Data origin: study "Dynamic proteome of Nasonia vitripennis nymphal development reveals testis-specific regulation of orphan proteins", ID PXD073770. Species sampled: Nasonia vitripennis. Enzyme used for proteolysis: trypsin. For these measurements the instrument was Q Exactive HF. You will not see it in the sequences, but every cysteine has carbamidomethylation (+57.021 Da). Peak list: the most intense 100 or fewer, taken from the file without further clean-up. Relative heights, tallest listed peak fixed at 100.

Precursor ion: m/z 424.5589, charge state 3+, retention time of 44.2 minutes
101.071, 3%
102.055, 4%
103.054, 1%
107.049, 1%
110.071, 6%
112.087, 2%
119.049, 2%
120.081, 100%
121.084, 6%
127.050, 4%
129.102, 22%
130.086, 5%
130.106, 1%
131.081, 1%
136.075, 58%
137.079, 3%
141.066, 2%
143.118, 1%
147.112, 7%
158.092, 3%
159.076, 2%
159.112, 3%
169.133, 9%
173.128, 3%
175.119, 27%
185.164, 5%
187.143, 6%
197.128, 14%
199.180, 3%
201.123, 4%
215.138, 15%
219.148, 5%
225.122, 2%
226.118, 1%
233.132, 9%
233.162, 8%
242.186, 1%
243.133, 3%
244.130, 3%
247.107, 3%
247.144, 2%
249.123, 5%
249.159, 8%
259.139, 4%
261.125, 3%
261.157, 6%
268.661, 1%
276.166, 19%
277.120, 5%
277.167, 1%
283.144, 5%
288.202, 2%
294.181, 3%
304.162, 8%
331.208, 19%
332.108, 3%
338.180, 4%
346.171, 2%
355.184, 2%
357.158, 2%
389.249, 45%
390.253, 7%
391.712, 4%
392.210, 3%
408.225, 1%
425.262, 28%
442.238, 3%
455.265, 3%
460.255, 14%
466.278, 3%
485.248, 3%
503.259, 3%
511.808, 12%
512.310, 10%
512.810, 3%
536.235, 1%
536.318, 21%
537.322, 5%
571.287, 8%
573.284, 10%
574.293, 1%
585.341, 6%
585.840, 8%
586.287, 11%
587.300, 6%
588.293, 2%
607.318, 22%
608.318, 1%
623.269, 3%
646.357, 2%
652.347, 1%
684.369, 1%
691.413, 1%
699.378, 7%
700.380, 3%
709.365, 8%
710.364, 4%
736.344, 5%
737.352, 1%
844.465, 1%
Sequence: IKDTDYFLTR [99%]
Mods: none
Theoretical neutral mass: 1270.6558 Da
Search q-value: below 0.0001
Observed mass: 1270.655 Da
Fragment annotation:
- y1, 175.119
- y2, 276.166
- y3, 389.249
- y4, 536.318
- y4²⁺, 268.661
- y5, 699.378
- b2, 242.186
- b5, 573.284
- b6, 736.344
- y1-NH3, 158.092
- y2-NH3, 259.139
- y9-NH3²⁺, 571.287
- int(LT-CO), 187.143
- int(LT-H2O), 197.128
- int(LT), 215.138
- int(FL-CO), 233.162
- int(KD), 244.130
- int(FL), 261.157
- int(DTD), 332.108
- Imm-R-NH3, 112.087
- Imm-F, 120.081
- Imm-Y, 136.075
- Imm-F M+1, 121.084
- Imm-Y M+1, 137.079
- y2 M+1, 277.167
- y3 M+1, 390.253
- y4 M+1, 537.322
- b5 M+1, 574.293
- y5 M+1, 700.380
- b6 M+1, 737.352